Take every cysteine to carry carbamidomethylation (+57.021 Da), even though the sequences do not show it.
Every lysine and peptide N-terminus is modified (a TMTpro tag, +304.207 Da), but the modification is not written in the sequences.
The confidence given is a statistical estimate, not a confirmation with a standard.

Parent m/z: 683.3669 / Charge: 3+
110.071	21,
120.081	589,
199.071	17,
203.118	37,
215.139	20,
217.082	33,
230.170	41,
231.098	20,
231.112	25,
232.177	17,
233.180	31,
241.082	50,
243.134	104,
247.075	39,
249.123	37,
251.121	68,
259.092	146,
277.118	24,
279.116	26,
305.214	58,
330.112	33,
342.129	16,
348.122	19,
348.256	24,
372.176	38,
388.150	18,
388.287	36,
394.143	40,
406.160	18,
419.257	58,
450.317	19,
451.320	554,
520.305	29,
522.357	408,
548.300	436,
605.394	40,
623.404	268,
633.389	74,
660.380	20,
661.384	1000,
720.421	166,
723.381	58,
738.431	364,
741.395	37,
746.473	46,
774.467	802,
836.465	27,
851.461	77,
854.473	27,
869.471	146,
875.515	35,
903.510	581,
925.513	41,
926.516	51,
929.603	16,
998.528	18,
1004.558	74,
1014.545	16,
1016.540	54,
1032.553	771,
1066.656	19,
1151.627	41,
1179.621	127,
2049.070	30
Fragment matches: 451.320 y1 +K, 522.357 y2 +A, 623.404 y3 +T, 738.431 y4 +D, 869.471 y5 +M, 1016.540 y6 +F, 419.257 b1 +N, 548.300 b2 +E, 661.384 b3 +L, 774.467 b4 +L, 903.510 b5 +E, 1032.553 b6 +E, 1179.621 b7 +F, 605.394 y3-18, 720.421 y4-18, 851.461 y5-18, 998.528 y6-18, 1014.545 b6-18, 520.305 a2, 633.389 a3, 746.473 a4, 875.515 a5, 1004.558 a6, 1151.627 a7, 199.071 internal DT-18, 215.139 internal EL-28, 217.082 internal DT, 231.098 internal EE-28, 241.082 internal EE-18, 243.134 internal EL, 247.075 internal MD, 249.123 internal EF-28, 251.121 internal FM-28, 259.092 internal EE, 277.118 internal EF, 279.116 internal FM, 330.112 internal MDT-18, 348.122 internal MDT, 372.176 internal LEE, 388.150 internal EEF-18, 394.143 internal FMD, 406.160 internal EEF, 120.081 imm F, 305.214 tag ion
Candidates:
1. NELLEEFMDTAK (prob. 0.99)
Modifications: only the fixed ones
Bond coverage: 11 of 11
Neutral mass: 2047.079 Da
Order not shown by the fragments: none

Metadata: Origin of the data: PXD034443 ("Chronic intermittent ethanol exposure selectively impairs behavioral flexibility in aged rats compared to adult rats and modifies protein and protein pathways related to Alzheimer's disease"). The specimen is from Rattus norvegicus. Recorded for this sample: material: hippocampus; time: aged (70 weeks old at start); tmt mix: ethanol gavage and water gavage rats; fraction: 22. The sample was digested using trypsin. What were the spectra measured on? Q Exactive HF.